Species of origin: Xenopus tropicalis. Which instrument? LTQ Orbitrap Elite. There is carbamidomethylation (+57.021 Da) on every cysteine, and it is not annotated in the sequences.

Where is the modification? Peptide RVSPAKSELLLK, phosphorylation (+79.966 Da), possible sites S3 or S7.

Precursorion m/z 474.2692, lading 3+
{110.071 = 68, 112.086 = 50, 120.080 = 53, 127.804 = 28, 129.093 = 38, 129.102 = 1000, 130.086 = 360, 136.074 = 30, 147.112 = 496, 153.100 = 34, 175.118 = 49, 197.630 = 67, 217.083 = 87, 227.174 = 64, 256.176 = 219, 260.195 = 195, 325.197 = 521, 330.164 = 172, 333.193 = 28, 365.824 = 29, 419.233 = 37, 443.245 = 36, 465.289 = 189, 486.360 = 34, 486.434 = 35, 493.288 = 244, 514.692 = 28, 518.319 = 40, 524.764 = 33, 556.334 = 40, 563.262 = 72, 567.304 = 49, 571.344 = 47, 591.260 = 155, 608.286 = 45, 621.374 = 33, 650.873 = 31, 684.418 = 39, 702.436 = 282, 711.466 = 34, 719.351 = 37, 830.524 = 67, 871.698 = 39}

A modification at S3 accounts for b5 at 591.260, y6 at 702.436 and y7 at 830.524, whereas one at S7 does not. The site turns out to be S3: RVS(ph)PAKSELLLK.

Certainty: 99%
Peak labels: immonium R-NH3 112.086; b2-NH3(2+) 120.080; y1-H2O 129.102; y1-NH3 130.086; y1 147.112; internal SE 217.083; internal LL 227.174; b2 256.176; y2 260.195; b3-H3PO4 325.197; internal SEL 330.164; b8-H3PO4(2+) 419.233; internal SELL 443.245; y4 486.360; b5-H3PO4 493.288; b9(2+) 524.764; a5 563.262; b5 591.260; b6-H3PO4 621.374; y6-H2O 684.418; y6 702.436; b6 719.351; y7 830.524